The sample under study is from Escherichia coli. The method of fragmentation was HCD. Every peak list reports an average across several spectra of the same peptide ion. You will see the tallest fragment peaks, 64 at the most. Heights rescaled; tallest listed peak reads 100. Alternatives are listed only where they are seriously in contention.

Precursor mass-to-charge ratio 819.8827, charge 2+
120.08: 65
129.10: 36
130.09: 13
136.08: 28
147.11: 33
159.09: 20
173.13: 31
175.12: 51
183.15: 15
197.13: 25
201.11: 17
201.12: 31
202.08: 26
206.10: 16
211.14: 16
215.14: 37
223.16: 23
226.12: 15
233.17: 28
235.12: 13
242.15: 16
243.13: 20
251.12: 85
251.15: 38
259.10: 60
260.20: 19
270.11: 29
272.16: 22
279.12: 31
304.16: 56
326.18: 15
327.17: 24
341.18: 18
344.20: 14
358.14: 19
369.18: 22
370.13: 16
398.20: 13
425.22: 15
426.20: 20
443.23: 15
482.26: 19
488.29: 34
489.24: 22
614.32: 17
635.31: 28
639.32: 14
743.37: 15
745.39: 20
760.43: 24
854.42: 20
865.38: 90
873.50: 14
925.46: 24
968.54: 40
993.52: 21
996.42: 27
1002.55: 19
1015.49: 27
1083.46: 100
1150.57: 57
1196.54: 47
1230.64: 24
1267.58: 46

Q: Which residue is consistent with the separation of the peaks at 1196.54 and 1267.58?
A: The match is alanine (A): gap 71.04, residue mass 71.04.

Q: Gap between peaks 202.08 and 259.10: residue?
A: Gap 57.02: glycine (G), residue mass 57.02.

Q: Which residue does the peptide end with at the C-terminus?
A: Arginine, symbol R.

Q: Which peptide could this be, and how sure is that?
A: SNGLAISMPYWDER - firm

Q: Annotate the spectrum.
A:
m/z 1083.46: y8
m/z 865.38: y6
m/z 259.10: b3
m/z 304.16: y2
m/z 175.12: y1
m/z 1196.54: y9
m/z 1267.58: y10
m/z 136.08: Imm-Y
m/z 996.42: y7
m/z 202.08: b2
m/z 272.16: int AIS
m/z 426.20: b5-NH3
m/z 159.09: Imm-W
m/z 854.42: b9-NH3
m/z 242.15: int GLA
m/z 443.23: b5
m/z 425.22: b5-H2O

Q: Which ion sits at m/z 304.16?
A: For m/z 304.16, the assignment is y2: the last 2 residues (ER), charge 1+.

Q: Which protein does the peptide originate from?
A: D-malate dehydrogenase [decarboxylating] (dmlA, P76251), residues 192 to 205.